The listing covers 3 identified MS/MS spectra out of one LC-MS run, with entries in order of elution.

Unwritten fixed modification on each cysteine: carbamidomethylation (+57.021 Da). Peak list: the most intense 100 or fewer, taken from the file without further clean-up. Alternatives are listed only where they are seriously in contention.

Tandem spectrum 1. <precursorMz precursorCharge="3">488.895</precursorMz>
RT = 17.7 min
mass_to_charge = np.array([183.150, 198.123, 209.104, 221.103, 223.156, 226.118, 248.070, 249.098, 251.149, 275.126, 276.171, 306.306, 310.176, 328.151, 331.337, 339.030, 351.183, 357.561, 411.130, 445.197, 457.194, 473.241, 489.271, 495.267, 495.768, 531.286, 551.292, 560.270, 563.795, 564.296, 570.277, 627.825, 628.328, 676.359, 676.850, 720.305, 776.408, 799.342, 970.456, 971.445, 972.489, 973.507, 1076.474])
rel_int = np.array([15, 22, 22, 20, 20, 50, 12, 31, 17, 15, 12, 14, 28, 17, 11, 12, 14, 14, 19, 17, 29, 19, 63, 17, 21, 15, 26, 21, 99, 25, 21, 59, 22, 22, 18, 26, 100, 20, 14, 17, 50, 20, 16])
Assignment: GTQAHHICSYYK
Posterior probability: 90%
Ion assignments:
ion	m/z
y(2)	310.176
y(5)	720.305
y(4)	560.270
y(3)	473.241
y(7)	970.456

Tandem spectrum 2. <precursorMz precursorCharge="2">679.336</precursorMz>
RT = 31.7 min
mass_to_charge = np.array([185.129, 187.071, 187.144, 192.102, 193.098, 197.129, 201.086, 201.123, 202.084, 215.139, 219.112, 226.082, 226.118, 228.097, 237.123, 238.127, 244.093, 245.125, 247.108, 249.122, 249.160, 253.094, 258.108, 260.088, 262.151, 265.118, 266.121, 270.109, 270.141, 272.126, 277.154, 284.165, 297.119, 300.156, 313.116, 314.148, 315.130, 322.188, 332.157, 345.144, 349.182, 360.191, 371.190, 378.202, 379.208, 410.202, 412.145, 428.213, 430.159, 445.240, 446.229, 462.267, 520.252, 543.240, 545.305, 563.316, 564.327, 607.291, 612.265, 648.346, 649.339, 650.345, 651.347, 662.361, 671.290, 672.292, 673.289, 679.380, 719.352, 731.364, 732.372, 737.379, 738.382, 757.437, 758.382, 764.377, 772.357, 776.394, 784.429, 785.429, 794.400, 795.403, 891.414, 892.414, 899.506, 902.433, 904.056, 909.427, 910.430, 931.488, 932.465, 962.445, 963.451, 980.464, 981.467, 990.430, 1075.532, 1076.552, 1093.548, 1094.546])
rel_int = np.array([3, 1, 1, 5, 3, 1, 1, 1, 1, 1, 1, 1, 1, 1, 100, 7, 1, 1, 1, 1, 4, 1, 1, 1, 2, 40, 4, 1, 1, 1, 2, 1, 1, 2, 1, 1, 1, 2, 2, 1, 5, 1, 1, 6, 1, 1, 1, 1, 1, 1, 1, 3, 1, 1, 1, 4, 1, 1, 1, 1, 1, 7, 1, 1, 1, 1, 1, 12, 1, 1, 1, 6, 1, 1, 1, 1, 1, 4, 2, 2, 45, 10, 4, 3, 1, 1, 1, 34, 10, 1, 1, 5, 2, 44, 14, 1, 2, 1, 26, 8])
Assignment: TYLADGSSTLSSR
Posterior probability: 99%
Ion assignments:
ion	m/z
a(2)	237.123
y(8)	794.400
y(10)	980.464
b(2)	265.118
y(9)	909.427
y(11)	1093.548
y(10) iso1	981.467
y(9) iso1	910.430
y(8) iso1	795.403
y(11) iso1	1094.546
y(6)	650.345
a(2) iso1	238.127
b(3)	378.202
y(7)	737.379
y(10)-H2O	962.445
y(3)	349.182
int(YL-CO)	249.160
y(9)-H2O	891.414
y(5)	563.316
y(8)-H2O	776.394
b(2) iso1	266.121
y(4)	462.267
int(LA)	185.129
y(9)-H2O iso1	892.414
y(3)-NH3	332.157
int(YL)	277.154
int(LAD)	300.156
y(11)-H2O	1075.532
y(2)	262.151
y(10)-H2O iso1	963.451
y(4)-NH3	445.240
b(3)-H2O	360.191
int(ADG)	244.093
y(2)-NH3	245.125
y(7) iso1	738.382
int(TL)	215.139
int(TL-H2O)	197.129
y(6) iso1	651.347
y(5)-H2O	545.305
int(LS)	201.123
b(2)-H2O	247.108
int(AD)	187.071
int(TL-CO)	187.144
int(DGS)	260.088
b(3) iso1	379.208

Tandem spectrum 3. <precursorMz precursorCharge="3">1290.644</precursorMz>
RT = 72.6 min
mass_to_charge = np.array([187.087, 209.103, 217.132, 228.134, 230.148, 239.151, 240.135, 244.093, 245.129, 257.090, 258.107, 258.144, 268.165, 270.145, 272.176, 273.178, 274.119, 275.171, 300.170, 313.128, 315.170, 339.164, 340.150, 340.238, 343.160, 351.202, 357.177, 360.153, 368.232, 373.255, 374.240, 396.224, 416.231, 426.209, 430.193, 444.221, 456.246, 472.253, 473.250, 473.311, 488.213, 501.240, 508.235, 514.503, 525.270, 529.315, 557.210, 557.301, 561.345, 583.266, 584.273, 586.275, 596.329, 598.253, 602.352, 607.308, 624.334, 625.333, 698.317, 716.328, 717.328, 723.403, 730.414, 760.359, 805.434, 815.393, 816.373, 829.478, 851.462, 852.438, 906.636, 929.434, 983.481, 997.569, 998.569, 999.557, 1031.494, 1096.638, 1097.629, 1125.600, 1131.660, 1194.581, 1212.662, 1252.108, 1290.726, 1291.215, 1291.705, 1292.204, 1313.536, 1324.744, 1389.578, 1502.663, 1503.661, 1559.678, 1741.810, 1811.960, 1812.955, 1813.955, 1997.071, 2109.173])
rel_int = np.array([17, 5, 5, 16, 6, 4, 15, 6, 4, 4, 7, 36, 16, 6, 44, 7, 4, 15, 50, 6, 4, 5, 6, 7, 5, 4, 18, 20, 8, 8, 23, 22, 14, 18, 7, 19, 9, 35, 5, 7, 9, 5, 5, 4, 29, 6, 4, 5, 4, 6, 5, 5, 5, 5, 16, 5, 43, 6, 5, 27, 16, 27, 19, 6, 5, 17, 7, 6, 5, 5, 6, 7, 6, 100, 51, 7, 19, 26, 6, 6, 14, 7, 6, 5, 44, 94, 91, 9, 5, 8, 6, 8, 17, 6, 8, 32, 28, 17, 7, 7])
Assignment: LWSGIGDWNTFTEETHALPFDQLDVPAVQEVVQK
Posterior probability: 90%
Ion assignments:
ion	m/z
y(9)	997.569
y(9) iso1	998.569
b(2)	300.170
a(2)	272.176
int(PAVQEV)	624.334
y(2)-NH3	258.144
y(16)	1811.960
int(PAVQE)	525.270
y(16) iso1	1812.955
int(PFDQLD)	716.328
y(10)	1096.638
y(3)	374.240
int(PAVQ)	396.224
int(PFD)	360.153
y(6)	730.414
b(4)	444.221
b(4)-H2O	426.209
int(DQL)	357.177
y(16) iso2	1813.955
int(PFDQLD) iso1	717.328
y(5)	602.352
int(VPA)	268.165
int(GIG)	228.134
y(2)	275.171
a(4)	416.231
int(QLDV)	456.246
int(PFDQ)	488.213
y(12)	1324.744
y(4)	473.311
a(2) iso1	273.178
a(5)	529.315
y(7)	829.478
int(PAVQEV) iso1	625.333
b(6)-H2O	596.329
int(GIGD)	343.160
b(5)	557.301

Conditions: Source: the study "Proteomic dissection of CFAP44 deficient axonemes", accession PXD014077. The sample derives from Leishmania mexicana MHOM/GT/2001/U1103. The sample: strain: MHOM/GT/2001/U1103 Cas9 T7; material: flagellar skeletons (axonemes) of promastigotes; genotype: parental (Cas9 T7); extract: detergent- and salt-insoluble flagellar skeleton fraction. The peptides come from proteins digested with trypsin. Setup: Q Exactive, HCD.